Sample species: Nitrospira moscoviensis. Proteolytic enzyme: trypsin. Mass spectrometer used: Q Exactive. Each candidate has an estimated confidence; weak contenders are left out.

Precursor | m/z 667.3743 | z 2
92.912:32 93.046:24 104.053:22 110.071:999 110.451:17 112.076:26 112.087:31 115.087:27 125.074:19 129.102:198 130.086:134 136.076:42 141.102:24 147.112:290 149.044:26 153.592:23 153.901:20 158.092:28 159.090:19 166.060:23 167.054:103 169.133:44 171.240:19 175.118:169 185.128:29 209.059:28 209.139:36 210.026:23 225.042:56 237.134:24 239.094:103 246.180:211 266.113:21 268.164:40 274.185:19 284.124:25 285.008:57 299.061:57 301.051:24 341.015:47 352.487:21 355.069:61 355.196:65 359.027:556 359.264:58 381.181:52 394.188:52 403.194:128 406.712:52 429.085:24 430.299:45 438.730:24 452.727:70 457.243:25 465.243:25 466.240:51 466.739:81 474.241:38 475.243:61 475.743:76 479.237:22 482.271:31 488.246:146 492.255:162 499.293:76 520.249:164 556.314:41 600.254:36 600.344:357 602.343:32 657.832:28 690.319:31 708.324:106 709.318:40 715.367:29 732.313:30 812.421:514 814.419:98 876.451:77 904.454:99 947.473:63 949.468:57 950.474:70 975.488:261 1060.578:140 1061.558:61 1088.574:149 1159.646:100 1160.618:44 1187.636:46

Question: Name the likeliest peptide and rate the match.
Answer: YREASTPVALVK - 99%

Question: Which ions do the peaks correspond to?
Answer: y(1) at 147.11, y(2) at 246.18, y(3) at 359.26, y(4) at 430.30, b(4) at 520.25, b(6) at 708.32, b(7)++ at 403.19, b(8) at 904.45, b(8)++ at 452.73, b(9) at 975.49, b(9)++ at 488.25, b(10) at 1088.57, b(11) at 1187.64, y(1)-H2O at 129.10, y(1)-NH3 at 130.09, b(6)-H2O at 690.32, b(7)-H2O++ at 394.19, b(9)-H2O++ at 479.24, a(4) at 492.26, a(8) at 876.45, a(10) at 1060.58, a(11) at 1159.65, PVA internal at 268.16, immonium R-NH3 at 112.09, immonium Y at 136.08